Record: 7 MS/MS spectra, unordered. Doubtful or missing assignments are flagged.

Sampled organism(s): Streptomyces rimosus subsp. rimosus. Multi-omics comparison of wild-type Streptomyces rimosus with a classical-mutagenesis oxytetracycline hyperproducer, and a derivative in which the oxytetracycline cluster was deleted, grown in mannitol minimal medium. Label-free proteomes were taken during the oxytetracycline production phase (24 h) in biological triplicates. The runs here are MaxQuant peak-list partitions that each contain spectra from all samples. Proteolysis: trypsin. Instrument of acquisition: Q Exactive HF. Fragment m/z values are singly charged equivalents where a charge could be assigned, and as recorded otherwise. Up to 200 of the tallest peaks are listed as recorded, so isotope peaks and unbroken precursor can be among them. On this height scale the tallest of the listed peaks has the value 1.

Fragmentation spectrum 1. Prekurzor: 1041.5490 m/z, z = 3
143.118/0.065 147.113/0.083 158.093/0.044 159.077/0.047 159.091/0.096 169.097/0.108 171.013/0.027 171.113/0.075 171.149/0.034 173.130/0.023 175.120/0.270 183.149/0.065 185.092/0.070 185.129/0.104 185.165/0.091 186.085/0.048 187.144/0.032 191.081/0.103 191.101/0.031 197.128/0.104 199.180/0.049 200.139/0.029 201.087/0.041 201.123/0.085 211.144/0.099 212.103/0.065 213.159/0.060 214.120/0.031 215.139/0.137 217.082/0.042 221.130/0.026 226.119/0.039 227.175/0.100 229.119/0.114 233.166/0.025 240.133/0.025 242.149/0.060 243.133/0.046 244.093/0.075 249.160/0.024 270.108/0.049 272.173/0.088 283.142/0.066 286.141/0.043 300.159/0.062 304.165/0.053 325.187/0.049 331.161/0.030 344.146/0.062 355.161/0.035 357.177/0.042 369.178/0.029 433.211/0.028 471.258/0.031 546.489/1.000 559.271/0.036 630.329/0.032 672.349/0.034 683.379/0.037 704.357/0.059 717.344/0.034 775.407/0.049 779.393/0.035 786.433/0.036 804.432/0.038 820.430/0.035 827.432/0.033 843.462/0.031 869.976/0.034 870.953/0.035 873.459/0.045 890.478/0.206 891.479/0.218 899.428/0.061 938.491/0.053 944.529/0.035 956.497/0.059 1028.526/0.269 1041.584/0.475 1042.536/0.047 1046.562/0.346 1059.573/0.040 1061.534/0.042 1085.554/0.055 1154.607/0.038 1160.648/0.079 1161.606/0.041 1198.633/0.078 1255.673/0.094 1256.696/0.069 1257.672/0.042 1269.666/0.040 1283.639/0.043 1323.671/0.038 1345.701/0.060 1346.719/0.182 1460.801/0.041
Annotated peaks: [(175.120, "y1"), (304.165, "y2"), (944.529, "y8"), (1059.573, "y9"), (1255.673, "y11"), (201.123, "b2"), (827.432, "b8"), (956.497, "b9"), (1283.639, "b12"), (158.093, "y1-NH3"), (471.258, "y4-NH3"), (938.491, "b9-H2O"), (173.130, "a2")]
Plausible peptides:
- TVHYGVVAEEVVAVVEGEPVDLIETLAER: weak, 40%

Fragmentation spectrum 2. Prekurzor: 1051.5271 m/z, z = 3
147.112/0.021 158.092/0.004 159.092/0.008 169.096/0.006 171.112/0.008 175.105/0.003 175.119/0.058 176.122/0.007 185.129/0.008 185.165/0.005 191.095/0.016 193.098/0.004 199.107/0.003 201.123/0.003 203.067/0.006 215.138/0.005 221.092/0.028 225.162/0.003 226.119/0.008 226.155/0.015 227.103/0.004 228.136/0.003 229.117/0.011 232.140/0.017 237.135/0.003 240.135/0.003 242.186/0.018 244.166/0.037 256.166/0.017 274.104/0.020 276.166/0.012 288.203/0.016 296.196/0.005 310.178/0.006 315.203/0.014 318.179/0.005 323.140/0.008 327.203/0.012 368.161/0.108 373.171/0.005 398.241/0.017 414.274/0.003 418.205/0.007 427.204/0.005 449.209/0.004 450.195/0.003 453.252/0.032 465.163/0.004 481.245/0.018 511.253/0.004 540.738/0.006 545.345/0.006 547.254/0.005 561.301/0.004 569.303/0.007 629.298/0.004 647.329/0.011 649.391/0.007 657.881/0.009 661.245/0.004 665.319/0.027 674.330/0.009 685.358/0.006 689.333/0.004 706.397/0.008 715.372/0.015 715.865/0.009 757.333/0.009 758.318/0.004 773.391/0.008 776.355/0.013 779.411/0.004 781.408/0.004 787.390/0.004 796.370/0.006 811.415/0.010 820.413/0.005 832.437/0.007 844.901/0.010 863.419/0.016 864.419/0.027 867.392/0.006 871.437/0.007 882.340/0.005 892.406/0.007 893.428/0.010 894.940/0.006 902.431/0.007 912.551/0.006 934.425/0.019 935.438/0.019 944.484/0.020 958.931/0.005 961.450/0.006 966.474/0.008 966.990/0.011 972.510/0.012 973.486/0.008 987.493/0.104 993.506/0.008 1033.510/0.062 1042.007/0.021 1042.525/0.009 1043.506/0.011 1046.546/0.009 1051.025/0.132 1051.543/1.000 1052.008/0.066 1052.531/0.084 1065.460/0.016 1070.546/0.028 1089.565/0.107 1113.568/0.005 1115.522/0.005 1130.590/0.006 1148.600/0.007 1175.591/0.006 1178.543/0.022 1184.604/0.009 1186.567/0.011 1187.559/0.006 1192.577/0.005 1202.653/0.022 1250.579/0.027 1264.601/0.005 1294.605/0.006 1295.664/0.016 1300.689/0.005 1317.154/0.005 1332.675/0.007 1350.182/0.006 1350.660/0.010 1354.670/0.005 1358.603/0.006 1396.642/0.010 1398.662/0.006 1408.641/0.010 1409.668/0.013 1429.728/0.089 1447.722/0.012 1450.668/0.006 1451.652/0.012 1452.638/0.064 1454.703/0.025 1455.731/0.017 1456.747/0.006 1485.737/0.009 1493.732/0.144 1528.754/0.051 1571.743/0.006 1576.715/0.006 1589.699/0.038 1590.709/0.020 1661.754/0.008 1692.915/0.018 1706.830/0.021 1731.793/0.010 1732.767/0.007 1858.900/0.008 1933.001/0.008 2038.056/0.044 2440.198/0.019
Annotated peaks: nothing assigned
Plausible peptides: no peptide assigned

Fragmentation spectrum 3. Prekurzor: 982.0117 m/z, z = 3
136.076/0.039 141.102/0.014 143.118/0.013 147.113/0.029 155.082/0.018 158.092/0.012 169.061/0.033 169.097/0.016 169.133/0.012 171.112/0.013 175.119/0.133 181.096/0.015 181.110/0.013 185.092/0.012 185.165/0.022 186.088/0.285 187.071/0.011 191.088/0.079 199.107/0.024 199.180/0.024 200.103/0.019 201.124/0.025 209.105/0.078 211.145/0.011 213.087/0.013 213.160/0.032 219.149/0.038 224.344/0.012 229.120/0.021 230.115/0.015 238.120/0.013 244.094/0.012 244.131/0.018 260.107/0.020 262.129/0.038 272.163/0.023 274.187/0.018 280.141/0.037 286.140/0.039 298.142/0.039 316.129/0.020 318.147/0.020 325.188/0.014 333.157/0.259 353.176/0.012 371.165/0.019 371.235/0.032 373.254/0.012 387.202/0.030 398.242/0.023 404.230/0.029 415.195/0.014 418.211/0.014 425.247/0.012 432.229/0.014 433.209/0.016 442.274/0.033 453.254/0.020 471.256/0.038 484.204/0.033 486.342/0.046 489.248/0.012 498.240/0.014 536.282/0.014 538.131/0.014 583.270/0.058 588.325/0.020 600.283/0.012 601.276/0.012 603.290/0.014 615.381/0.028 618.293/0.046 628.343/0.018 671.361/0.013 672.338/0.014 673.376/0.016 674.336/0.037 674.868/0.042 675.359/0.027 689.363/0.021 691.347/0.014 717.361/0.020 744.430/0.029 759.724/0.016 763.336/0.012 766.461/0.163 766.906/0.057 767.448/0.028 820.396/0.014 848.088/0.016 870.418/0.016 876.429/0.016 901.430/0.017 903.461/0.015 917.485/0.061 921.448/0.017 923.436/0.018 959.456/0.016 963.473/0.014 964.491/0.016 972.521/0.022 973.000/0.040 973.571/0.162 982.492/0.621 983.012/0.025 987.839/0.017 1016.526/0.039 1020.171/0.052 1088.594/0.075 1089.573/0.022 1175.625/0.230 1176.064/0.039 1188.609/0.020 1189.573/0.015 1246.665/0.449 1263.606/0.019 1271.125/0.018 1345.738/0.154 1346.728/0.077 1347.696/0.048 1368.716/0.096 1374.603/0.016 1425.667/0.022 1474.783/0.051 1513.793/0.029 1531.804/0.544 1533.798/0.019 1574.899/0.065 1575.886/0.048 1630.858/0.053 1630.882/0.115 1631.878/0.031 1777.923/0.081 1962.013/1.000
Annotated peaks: nothing assigned
Plausible peptides: none found

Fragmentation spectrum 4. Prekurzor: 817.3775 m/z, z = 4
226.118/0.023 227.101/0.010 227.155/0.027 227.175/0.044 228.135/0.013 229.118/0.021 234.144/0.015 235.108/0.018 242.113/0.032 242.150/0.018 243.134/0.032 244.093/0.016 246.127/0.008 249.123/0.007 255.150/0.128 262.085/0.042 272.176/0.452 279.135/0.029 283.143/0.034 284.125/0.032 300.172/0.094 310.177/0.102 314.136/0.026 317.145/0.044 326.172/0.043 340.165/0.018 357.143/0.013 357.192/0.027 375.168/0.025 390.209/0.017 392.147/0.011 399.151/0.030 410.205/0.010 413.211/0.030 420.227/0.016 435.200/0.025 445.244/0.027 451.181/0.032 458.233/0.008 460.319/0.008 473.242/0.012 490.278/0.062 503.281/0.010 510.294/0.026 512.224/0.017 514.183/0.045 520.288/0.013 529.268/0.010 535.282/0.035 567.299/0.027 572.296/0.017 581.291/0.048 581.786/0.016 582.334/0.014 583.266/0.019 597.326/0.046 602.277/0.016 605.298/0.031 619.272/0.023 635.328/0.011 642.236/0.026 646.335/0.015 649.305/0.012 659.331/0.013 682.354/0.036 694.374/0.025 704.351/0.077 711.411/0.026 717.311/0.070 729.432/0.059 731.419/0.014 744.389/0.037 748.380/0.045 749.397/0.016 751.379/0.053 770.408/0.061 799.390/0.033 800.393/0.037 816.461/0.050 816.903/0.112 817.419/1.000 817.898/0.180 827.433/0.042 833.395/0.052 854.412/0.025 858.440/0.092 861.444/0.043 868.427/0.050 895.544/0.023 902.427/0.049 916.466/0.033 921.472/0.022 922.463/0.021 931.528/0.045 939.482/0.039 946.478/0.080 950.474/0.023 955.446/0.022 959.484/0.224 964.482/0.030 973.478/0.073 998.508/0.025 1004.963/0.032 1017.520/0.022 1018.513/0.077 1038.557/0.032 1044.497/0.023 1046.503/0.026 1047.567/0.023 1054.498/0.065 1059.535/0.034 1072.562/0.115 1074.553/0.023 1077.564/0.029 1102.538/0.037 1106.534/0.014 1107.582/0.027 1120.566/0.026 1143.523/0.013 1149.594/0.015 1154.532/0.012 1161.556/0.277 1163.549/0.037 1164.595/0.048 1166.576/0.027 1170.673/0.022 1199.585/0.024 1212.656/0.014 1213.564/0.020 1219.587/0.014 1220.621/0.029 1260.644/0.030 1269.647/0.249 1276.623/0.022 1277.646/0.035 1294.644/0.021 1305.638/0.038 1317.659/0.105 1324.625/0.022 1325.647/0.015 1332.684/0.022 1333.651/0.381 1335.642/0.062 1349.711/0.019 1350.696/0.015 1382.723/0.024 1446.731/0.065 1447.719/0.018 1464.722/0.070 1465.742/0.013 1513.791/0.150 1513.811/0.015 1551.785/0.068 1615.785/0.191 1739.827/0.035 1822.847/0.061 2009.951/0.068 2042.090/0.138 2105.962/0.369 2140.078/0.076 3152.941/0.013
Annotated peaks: nothing assigned
Plausible peptides: no confident match

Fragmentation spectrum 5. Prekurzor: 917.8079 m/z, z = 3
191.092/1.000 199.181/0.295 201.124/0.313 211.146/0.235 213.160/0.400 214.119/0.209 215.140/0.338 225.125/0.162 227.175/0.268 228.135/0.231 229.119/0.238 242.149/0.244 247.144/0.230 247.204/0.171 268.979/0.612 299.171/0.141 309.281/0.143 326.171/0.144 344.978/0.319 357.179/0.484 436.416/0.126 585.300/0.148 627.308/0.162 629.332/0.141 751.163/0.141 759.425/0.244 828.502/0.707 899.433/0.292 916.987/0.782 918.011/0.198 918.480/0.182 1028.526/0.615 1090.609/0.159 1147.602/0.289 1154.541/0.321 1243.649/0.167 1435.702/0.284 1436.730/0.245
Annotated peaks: nothing assigned
Plausible peptides: no confident match

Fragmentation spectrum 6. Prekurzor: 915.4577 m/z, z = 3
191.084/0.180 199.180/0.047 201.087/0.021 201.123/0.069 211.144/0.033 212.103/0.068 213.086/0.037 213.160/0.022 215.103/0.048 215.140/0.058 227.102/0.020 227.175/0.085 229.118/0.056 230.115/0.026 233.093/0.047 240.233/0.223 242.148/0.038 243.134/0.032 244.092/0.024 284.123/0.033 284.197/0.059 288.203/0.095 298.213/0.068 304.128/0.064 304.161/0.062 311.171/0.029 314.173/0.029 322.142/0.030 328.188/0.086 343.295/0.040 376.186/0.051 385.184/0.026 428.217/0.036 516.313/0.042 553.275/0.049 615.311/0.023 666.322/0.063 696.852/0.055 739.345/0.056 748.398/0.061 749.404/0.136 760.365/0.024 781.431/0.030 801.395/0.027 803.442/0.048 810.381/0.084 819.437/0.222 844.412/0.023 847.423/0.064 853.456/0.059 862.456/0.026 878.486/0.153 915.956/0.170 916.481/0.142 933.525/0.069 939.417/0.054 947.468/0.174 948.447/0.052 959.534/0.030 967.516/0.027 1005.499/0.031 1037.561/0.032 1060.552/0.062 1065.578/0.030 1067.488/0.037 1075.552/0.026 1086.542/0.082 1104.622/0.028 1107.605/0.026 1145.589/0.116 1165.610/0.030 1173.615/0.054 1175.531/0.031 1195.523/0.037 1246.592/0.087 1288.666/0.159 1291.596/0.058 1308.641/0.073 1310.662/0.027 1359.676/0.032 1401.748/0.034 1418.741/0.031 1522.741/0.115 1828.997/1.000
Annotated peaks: nothing assigned
Plausible peptides: unidentified

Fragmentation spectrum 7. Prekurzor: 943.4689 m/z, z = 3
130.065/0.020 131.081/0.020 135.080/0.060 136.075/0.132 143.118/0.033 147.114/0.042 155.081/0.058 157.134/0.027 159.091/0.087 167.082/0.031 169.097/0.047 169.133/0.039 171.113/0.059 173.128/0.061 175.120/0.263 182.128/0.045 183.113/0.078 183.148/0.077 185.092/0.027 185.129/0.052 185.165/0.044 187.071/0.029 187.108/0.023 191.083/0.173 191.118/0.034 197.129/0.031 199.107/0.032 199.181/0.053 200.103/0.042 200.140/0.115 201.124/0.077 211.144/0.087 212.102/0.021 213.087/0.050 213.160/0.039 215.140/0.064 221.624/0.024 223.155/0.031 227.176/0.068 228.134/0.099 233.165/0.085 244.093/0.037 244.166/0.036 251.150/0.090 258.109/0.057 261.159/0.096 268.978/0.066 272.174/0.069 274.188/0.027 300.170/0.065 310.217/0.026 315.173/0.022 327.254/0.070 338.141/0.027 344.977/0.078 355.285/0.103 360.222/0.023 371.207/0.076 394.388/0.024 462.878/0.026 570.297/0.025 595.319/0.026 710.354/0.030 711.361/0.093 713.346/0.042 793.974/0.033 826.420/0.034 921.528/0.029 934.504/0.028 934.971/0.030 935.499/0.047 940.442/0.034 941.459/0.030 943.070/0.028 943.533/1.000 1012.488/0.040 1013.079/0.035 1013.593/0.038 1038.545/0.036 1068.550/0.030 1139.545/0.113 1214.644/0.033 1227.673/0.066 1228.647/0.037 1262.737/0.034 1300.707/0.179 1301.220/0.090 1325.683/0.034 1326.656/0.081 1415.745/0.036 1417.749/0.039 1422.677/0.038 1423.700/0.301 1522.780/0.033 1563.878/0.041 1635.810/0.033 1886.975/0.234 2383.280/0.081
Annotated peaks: nothing assigned
Plausible peptides: unknown